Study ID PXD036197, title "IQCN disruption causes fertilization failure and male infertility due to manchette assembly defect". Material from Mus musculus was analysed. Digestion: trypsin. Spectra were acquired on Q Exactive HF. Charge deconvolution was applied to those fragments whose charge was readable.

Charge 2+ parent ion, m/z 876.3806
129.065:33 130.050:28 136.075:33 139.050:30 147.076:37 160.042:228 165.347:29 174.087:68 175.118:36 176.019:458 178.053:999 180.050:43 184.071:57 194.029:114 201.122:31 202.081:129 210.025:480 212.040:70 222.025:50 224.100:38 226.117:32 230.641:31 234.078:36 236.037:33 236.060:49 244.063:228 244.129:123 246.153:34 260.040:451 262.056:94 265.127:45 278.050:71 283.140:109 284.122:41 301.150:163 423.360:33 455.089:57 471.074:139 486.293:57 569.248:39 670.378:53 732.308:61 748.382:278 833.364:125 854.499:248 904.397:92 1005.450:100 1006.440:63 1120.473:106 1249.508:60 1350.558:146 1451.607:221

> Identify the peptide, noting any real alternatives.
1. NSVTTEDTATYYC(+57.02)AR (0.99)

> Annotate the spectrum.
136.075 (imm. Y) | 174.087 (a2) | 175.118 (y1) | 184.071 (b2-H2O) | 202.081 (b2) | 246.153 (y2) | 283.140 (b3-H2O) | 284.122 (b3-NH3) | 301.150 (b3) | 569.248 (y4) | 732.308 (y5) | 833.364 (y6) | 904.397 (y7) | 1005.450 (y8) | 1120.473 (y9) | 1249.508 (y10) | 1350.558 (y11) | 1451.607 (y12)